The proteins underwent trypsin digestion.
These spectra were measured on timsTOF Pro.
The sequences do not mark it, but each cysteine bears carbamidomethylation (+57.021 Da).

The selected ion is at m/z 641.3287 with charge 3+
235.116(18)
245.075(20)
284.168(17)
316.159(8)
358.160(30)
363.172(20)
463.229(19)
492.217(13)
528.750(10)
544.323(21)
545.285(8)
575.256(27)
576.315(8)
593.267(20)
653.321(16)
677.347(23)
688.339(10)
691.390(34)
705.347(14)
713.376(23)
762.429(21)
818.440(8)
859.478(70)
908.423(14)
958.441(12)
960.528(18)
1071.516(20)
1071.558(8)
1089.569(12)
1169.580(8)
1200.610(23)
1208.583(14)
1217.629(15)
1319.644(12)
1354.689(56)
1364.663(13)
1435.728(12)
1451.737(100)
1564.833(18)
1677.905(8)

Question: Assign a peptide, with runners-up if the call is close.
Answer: DELLPHQETPAFFIHK - 0.99

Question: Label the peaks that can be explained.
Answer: {"1451.737": "y12", "859.478": "y7", "1354.689": "y11", "691.390": "y5", "358.160": "b3", "1200.610": "y10-NH3", "713.376": "internal PAFFIH", "544.323": "y4", "762.429": "y6", "245.075": "b2", "593.267": "internal PHQET", "463.229": "internal PAFF", "960.528": "y8", "1564.833": "y13", "235.116": "internal PH", "284.168": "y2", "1217.629": "y10", "705.347": "b6", "492.217": "internal PHQE", "1089.569": "y9", "1677.905": "y14", "545.285": "y9^2", "1071.558": "y9-H2O", "576.315": "internal PAFFI"}

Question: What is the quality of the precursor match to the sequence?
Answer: Compared with the calculated m/z (641.3317), the error amounts to -4.7 ppm.

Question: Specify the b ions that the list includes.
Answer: b2, b3 and b6.

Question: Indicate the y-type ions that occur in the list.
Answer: y2, y4, y5, y6, y7, y8, y9, y10, y11, y12, y13 and y14.

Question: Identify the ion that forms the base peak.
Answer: You are looking at y12 at m/z 1451.737, which corresponds to the last 12 residues (PHQETPAFFIHK), charge 1+.